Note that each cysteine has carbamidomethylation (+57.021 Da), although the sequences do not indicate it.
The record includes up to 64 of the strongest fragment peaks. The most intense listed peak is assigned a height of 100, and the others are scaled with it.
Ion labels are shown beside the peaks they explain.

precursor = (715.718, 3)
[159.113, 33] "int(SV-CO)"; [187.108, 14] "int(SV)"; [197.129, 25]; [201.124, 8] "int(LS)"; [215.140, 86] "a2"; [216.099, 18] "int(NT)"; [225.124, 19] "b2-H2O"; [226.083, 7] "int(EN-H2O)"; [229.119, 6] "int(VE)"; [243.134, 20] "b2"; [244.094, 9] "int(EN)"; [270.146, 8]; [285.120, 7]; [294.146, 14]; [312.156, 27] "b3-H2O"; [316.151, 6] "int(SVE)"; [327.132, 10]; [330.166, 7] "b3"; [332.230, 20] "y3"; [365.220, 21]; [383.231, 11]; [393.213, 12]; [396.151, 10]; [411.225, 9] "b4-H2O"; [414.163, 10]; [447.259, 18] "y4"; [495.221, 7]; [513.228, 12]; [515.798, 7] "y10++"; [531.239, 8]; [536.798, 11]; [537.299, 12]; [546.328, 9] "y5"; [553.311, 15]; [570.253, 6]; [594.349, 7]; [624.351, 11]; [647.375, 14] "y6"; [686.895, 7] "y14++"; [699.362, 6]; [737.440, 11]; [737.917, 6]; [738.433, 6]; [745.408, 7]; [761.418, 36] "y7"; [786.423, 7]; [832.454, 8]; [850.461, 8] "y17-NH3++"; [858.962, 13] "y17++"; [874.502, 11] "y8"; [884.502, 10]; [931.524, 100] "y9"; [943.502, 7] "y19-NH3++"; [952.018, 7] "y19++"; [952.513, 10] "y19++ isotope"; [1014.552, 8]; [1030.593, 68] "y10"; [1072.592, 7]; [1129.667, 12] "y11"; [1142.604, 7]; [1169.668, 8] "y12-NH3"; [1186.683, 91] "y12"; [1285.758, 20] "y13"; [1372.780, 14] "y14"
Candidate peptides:
1. ELSVENTSVGVVGINTVDGKK: very high, 99%
PTMs: none; Chemical formula: C91H157N25O34; Cleavages seen: 15 of 20; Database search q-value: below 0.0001; Neutral mass: 2144.132 Da; Residues whose order the peaks leave open: E1-L2, E5-T7, G19-K21

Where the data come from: The sample analysed here came from Fusarium graminearum. Sample conditions: extract: stress granule-enriched fraction. Enzyme: trypsin. The experiment used Q Exactive as its mass spectrometer.